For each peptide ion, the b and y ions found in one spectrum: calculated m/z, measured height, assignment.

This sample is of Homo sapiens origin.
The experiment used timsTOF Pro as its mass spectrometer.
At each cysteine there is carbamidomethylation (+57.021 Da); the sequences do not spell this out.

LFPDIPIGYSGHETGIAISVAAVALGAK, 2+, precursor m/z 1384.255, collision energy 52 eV
> 459.293 999 [y5],
> 558.361 642 [y6],
> 586.324 595 [b5],
> 629.398 262 [y7],
> 700.435 809 [y8],
> 796.460 690 [b7],
> 886.536 571 [y10],
> 1070.657 714 [y12],
> 1341.810 999 [y15]

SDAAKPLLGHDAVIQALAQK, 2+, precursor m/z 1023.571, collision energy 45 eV
> 274.103 146 [b3],
> 275.171 839 [y2],
> 345.140 853 [b4],
> 346.208 773 [y3],
> 459.293 999 [y4],
> 473.235 400 [b5],
> 530.330 679 [y5],
> 570.288 706 [b6],
> 658.388 133 [y6],
> 683.372 453 [b7],
> 771.472 519 [y7],
> 796.456 400 [b8],
> 853.478 146 [b9],
> 870.541 866 [y8],
> 941.578 160 [y9],
> 990.537 853 [b10],
> 1105.564 586 [b11],
> 1250.685 533 [y12],
> 1275.669 346 [b13],
> 1388.753 146 [b14],
> 1573.906 666 [y15]

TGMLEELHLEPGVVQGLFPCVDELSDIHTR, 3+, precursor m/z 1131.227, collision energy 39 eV
> 413.226 443 [y3],
> 526.310 999 [y4],
> 625.808 670 [b11++],
> 641.337 303 [y5],
> 703.853 531 [b13++],
> 721.341 696 [y12++],
> 728.369 936 [y6],
> 794.875 126 [y13++],
> 817.416 139 [b15++],
> 841.453 303 [y7],
> 845.927 531 [b16++],
> 902.469 493 [b17++],
> 943.957 278 [y16++],
> 976.003 367 [b18++],
> 1024.513 126 [b9],
> 1024.530 126 [b19++],
> 1085.522 266 [y9],
> 1120.062 506 [y20++],
> 1153.556 468 [b10],
> 1154.079 430 [b21++],
> 1184.584 164 [y21++],
> 1184.591 291 [y10],
> 1241.126 329 [y22++],
> 1276.114 164 [b23++],
> 1309.655 493 [y23++],
> 1332.656 405 [b24++],
> 1441.674 164 [y12]

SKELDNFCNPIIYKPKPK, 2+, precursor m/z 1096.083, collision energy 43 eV
> 469.313 999 [y4],
> 573.288 814 [b5],
> 597.408 370 [y5],
> 760.472 370 [y6],
> 1083.693 592 [y9]

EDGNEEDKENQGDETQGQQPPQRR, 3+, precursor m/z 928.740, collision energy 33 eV
> 483.765 400 [y8++],
> 547.794 369 [y9++],
> 598.318 830 [y10++],
> 662.839 999 [y11++],
> 934.436 522 [y16++],
> 998.483 184 [y17++],
> 1120.518 692 [y19++],
> 1160.434 184 [b10],
> 1185.039 692 [y20++],
> 1460.541 799 [b13]

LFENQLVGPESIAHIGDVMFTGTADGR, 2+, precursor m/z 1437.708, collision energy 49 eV
> 232.140 999 [y2],
> 576.274 400 [y6],
> 677.321 440 [y7],
> 824.390 919 [y8],
> 955.430 440 [y9]

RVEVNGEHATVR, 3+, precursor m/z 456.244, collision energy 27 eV
> 256.177 165 [b2],
> 292.169 112 [y5++],
> 328.180 156 [b6++],
> 356.690 120 [y6++],
> 375.235 449 [y3],
> 385.201 108 [y7++],
> 385.219 361 [b3],
> 446.272 999 [y4],
> 461.230 225 [b8++],
> 484.288 774 [b4],
> 491.757 169 [y9++],
> 496.749 261 [b9++],
> 547.273 297 [b10++],
> 556.278 180 [y10++],
> 583.331 490 [y5],
> 598.331 152 [b5],
> 655.352 706 [b6],
> 712.374 241 [y6],
> 769.395 88 [y7],
> 784.395 401 [b7],
> 883.438 44 [y8],
> 982.506 88 [y9],
> 1111.549 40 [y10]

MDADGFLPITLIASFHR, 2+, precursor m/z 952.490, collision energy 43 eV
> 312.178 559 [y2],
> 318.112 649 [b3],
> 433.139 609 [b4],
> 459.246 589 [y3],
> 490.160 589 [b5],
> 546.278 230 [y4],
> 617.315 699 [y5],
> 637.229 480 [b6],
> 730.399 669 [y6],
> 750.313 579 [b7],
> 843.484 899 [y7],
> 847.365 380 [b8],
> 944.531 420 [y8],
> 1057.615 490 [y9],
> 1061.497 509 [b10],
> 1154.668 999 [y10],
> 1174.581 210 [b11],
> 1267.752 120 [y11],
> 1358.702 260 [b13],
> 1445.734 380 [b14],
> 1471.842 240 [y13]

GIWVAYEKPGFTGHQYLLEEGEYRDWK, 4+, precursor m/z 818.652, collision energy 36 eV
> 357.192 511 [b3],
> 456.261 715 [b4],
> 541.749 159 [y8++],
> 819.404 250 [b7],
> 917.949 114 [b16++],
> 933.444 613 [y14++],
> 1082.490 545 [y8],
> 1101.573 114 [b10],
> 1114.524 465 [y18++],
> 1163.050 999 [y19++]